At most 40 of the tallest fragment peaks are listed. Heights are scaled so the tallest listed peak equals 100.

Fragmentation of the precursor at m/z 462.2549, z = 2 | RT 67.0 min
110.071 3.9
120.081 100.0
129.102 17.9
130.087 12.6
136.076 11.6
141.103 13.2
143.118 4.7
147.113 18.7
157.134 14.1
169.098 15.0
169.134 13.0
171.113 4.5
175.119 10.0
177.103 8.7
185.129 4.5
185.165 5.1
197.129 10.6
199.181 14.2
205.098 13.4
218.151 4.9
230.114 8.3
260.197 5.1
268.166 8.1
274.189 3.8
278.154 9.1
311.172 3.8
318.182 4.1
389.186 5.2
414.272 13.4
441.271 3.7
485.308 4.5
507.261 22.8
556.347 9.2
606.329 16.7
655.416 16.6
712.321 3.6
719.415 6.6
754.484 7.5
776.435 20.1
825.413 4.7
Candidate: FGLVTQMK (confidence 0.99)
Molecular formula: C42H70N10O11S; Calculated monoisotopic mass: 922.4946 Da; Mass error: +0.7 ppm; Backbone bonds with an ion: 6 of 7; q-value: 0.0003; Source protein: IST1 homolog (A0A8R1WKP6); Position in protein: 83-90; Neutral mass: 922.495 Da; Residues whose order the peaks leave open: T5-Q6
Peak assignments:
- 120.081: immonium F
- 129.102: y1-H2O
- 130.087: y1-NH3
- 143.118: internal GL-CO
- 147.113: y1
- 171.113: internal GL
- 177.103: a2
- 205.098: b2
- 230.114: internal TQ
- 278.154: y2
- 318.182: b3
- 389.186: y3-NH3
- 507.261: y4
- 606.329: y5
- 719.415: y6
- 776.435: y7

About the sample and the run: The sample material stems from Bombyx mori. Developmental time course of the silkworm Bombyx mori covering egg, larval, pupal and adult stages, profiled by paired proteomics and 3' RNA-seq from the same whole-animal samples. Five pooled replicates per timepoint were measured by label-free single-shot proteomics to characterise stage-specific protein dynamics and compare them with transcripts and with Drosophila melanogaster. Conditions of this sample: material: whole animal; time: pupa, day 3 post-pupation; stage: pupa. The peptides come from proteins digested with trypsin. The mass spectrometer used was Orbitrap Exploris 480, with HCD as the fragmentation method.